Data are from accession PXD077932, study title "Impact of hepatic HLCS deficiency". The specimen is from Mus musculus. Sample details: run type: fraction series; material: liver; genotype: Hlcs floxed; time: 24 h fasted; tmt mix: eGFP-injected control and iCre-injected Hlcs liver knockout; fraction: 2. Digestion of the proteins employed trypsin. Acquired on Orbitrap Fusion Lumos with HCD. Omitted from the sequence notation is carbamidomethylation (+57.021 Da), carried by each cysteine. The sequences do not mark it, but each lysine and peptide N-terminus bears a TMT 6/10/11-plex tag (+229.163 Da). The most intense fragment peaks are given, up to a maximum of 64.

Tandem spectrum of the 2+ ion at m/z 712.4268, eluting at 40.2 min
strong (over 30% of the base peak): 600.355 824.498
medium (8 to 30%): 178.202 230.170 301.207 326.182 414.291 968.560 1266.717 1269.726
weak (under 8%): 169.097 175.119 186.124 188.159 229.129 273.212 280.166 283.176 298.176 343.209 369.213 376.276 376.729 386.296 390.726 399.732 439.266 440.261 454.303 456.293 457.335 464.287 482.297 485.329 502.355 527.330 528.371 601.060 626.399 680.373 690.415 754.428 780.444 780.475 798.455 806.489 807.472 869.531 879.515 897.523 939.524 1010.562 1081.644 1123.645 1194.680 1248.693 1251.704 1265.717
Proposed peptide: ALADPTVALPAR [0.99]
PTMs: only the fixed ones
Formula: C61[13C]4H111N16[15N]O18
Monoisotopic mass: 1422.8398 Da
Error: -0.5 ppm
Explained intensity: 81%
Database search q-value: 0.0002
From protein: Equilibrative nucleoside transporter 1 (Slc29a1, Q9JIM1)
Location: 62-73
Taxon: Mus musculus
Measured neutral mass: 1422.839 Da
Stretches of unproven order: P5-T6, P10-A11
Ion assignments: internal-PA 169.097 | y1 175.119 | y2-NH3 229.129 | whole tag 230.170 | a1 273.212 | internal-PTV-H2O 280.166 | internal-PTV 298.176 | b1 301.207 | y3-NH3 326.182 | y3 343.209 | internal-PTVA 369.213 | a2 386.296 | b2 414.291 | y4-NH3 439.266 | y4 456.293 | a3 457.335 | internal-PTVAL 482.297 | b3 485.329 | y5 527.330 | b4 600.355 | y6 626.399 | b6-H2O 780.444 | b6 798.455 | y8-H2O 806.489 | y8-NH3 807.472 | y8 824.498 | a7 869.531 | b7-H2O 879.515 | b7 897.523 | y9 939.524 | b8 968.560 | y10 1010.562 | b9 1081.644 | y11 1123.645